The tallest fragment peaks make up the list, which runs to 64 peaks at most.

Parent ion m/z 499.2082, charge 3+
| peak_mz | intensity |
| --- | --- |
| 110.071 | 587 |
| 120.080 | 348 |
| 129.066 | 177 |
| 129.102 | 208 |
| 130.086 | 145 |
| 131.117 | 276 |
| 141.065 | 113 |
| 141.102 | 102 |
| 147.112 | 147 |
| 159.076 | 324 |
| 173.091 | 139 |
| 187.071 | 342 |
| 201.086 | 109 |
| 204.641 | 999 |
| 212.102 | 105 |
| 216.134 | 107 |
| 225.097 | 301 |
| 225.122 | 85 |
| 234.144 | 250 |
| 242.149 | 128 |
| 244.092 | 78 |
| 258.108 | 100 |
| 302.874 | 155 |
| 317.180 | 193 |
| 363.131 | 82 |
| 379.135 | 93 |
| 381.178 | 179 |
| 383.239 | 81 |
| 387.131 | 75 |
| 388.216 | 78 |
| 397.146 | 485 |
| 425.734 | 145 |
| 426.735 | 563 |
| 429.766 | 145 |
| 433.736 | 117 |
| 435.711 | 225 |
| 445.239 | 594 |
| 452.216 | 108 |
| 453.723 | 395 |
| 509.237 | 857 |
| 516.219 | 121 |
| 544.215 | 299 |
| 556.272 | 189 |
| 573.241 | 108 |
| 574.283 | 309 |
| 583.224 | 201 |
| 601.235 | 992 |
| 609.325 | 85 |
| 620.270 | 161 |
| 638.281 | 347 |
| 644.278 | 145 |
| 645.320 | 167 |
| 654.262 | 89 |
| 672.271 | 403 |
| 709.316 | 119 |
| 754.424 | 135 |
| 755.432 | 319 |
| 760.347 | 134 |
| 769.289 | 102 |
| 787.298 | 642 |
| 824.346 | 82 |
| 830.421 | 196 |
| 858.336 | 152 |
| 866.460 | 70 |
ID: HSGDFGADAQ[Deamidated]GAM[Oxidation]SK
Reliability: 99%
Modified residues: deamidation on Q10 and oxidation on M13
Monoisotopic mass: 1494.6045 Da
Matched intensity: 69%
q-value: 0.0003
From protein: Myoglobin (Mb, P04247)
Position in protein: 120-134
Organism: Mus musculus
Observed mass: 1494.603 Da
Marked peaks:
110.071	immonium H
120.080	immonium F
129.066	internal GA
129.102	y1-H2O+
130.086	y1-NH3+
147.112	y1+
159.076	internal AD-CO
173.091	internal AQ[Deamidated]-CO
187.071	internal AD
201.086	internal AQ[Deamidated]
216.134	y2-H2O+
225.097	b2+
234.144	y2+
244.092	internal GAD
258.108	internal ADA
317.180	y3-CH4SO+
363.131	internal GAM[Oxidation]S
379.135	b4-H2O+
381.178	y3+
388.216	y4-CH4SO+
397.146	b4+
445.239	y5-CH4SO+
452.216	y4+
509.237	y5+
516.219	a5+
544.215	b5+
573.241	a6+
574.283	y6-CH4SO+
583.224	b6-H2O+
601.235	b6+
620.270	y6-H2O+
638.281	y6+
644.278	a7+
645.320	y7-CH4SO+
654.262	b7-H2O+
672.271	b7+
709.316	y7+
760.347	y8-CH4SO+
769.289	b8-H2O+
787.298	b8+
824.346	y8+
858.336	b9+

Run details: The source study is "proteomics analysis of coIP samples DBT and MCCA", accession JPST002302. Biological source: Mus musculus. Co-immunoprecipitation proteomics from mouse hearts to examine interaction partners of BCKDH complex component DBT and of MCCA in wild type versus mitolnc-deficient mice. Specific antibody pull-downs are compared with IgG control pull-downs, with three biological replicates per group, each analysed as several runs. Sample details: genotype: wild type; treatment: IgG control pull-down. Proteins were digested with trypsin. The mass spectrometer used was Q Exactive, with HCD as the fragmentation method.